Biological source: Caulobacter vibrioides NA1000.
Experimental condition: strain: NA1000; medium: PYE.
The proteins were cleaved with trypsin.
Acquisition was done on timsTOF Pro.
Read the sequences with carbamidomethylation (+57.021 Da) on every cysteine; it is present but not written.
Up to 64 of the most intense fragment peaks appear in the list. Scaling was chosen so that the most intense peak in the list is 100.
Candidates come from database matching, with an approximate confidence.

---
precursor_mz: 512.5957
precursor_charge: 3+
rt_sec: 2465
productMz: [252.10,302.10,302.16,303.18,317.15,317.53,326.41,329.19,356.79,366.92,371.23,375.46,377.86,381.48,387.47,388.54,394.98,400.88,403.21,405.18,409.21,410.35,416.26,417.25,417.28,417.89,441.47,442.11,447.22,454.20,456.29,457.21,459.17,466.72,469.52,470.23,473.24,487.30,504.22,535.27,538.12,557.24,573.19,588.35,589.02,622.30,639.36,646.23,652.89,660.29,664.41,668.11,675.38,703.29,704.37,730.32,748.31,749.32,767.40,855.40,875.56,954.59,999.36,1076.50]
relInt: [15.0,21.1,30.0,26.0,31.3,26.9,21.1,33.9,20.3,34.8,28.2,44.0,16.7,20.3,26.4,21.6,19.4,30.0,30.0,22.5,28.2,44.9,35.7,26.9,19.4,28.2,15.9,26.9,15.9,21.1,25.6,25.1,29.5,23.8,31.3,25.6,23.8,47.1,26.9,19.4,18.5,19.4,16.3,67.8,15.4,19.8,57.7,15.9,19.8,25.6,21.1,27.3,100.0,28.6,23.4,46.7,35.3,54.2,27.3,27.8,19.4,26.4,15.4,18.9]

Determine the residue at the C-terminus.
R, arginine.

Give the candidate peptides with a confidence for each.
1. LEGFADDLSTAIQR - 99%

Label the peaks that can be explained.
302.10 (internal-ADD), 303.18 (y2), 329.19 (y6-H2O++), 416.26 (y3), 447.22 (b4), 487.30 (y4), 588.35 (y5), 675.38 (y6), 748.31 (b7)